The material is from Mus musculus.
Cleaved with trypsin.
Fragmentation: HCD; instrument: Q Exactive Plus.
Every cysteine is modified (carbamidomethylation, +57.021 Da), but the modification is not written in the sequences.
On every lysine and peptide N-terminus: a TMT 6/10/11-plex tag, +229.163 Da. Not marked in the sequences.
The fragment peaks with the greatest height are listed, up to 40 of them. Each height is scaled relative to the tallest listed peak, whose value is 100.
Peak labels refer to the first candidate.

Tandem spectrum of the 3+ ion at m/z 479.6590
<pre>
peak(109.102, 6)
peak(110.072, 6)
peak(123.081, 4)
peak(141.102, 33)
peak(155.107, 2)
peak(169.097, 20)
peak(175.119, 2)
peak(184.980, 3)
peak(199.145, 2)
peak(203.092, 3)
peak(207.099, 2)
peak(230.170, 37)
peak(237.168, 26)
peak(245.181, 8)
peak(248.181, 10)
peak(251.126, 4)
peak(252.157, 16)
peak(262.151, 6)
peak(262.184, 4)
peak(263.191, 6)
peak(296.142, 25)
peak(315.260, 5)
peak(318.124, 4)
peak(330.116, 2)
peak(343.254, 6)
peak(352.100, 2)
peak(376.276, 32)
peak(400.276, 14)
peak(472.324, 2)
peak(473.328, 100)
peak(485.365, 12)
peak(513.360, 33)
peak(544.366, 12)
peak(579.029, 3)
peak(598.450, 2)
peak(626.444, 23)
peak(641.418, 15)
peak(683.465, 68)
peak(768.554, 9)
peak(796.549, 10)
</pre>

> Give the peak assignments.
y1 +K 376.28
y2 +P 473.33
y2^2+ 237.17
y3 +A 544.37
y4 +P 641.42
b1 +L 343.25
b2 +G 400.28
b3 +L 513.36
b4 +L 626.44
b5 +G 683.47
b6 +L 796.55
a1 315.26
a3 485.37
a4 598.45
a6 768.55
int PA-CO 141.10
int PA 169.10
whole tag 230.17

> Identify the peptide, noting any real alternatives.
LGLLGLPAPK
Match confidence: 0.99

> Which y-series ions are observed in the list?
y1, y2, y3 and y4.

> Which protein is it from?
Cell division cycle 5-like protein (Cdc5l, Q6A068), residues 478 to 487.

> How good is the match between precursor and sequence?
m/z calculated: 479.6583. Resulting error: +1.4 ppm.